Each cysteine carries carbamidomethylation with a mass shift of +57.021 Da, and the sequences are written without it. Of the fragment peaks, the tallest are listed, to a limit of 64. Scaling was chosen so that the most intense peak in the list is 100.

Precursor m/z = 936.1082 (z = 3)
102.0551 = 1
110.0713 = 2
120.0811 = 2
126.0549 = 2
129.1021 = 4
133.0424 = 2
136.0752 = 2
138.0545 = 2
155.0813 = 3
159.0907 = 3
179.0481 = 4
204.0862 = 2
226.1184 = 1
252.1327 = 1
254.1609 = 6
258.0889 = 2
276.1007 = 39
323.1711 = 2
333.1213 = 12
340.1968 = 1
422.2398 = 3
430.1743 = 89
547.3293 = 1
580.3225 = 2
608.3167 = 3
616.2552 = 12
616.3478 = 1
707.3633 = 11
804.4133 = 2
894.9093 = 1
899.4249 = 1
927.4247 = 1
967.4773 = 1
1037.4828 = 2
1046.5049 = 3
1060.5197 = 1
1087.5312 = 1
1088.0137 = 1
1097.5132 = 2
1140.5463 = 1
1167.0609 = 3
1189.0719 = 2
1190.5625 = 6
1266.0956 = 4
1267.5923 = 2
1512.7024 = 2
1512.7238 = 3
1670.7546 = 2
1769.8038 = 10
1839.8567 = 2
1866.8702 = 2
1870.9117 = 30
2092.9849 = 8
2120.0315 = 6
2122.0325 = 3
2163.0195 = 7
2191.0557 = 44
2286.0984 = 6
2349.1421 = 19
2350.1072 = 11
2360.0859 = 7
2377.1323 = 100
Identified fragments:
  179.0481 y1
  276.1007 y2
  333.1213 y3
  430.1743 y4
  616.2552 y5
  1037.4828 y9
  254.1609 b2
  547.3293 b5
  707.3633 b6
  804.4133 b7
  1512.7238 b13
  1769.8038 b15
  1866.8702 b16
  1046.5049 b18²⁺
  2191.0557 b19
  2377.1323 b20
  1189.0719 b20²⁺
  1266.0956 b22²⁺
  258.0889 y2-H2O
  1087.5312 b19-NH3²⁺
  2360.0859 b20-NH3
  2349.1421 a20
  155.0813 PG internal
  226.1184 PQ internal
  252.1327 PGP internal
  323.1711 PPQ internal
  422.2398 PPQV internal
  608.3167 PPQVW internal
  102.0551 Imm-E
  133.0424 Imm-C(cam)
  159.0907 Imm-W
Candidate sequences:
1. RPPPVCPPPKCPEPCPPQVWPGPC [99%]
Monoisotopic mass: 2805.3012 Da | Error: +0.6 ppm | Explained intensity: 77% | Bonds covered: 13 of 23 | Protein: Small proline-rich protein 2A1 (Sprr2a1, Q9CQK8) | Residues whose order the peaks leave open: R1-P2, P3-V5, P8-E13, P14-C15, P17-Q18

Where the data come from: Sample species: Mus musculus. Recorded for this sample: extract: 80% acetonitrile supernatant, HLB solid phase extraction, reduced and alkylated peptides. Protease treatment was omitted before the peptides were measured. Mass spectrometer used: Q Exactive.